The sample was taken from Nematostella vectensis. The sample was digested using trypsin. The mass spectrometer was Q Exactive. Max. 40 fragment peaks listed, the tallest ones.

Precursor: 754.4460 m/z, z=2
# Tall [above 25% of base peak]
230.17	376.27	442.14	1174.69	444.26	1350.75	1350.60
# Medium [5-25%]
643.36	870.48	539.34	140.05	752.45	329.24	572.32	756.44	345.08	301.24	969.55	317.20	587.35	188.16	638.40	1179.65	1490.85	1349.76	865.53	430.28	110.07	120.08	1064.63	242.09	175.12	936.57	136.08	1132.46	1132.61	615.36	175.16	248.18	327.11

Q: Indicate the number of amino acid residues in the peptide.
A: Peptide length = 9 residues.

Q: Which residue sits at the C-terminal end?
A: K (lysine).

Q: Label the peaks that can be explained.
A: 376.27 = y1; 539.34 = y2; 638.40 = y3; 752.45 = y4; 865.53 = y5; 936.57 = y6; 1064.63 = y7; 1179.65 = y8; 329.24 = b1; 444.26 = b2; 572.32 = b3; 643.36 = b4; 756.44 = b5; 870.48 = b6; 969.55 = b7; 1132.61 = b8; 301.24 = a1; 615.36 = a4; 136.08 = imm. Y; 230.17 = whole tag

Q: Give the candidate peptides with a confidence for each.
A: [TMT6plex]-VDQAINVYK[TMT6plex]
Estimated confidence: confident

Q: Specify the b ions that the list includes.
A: b1, b2, b3, b4, b5, b6, b7 and b8.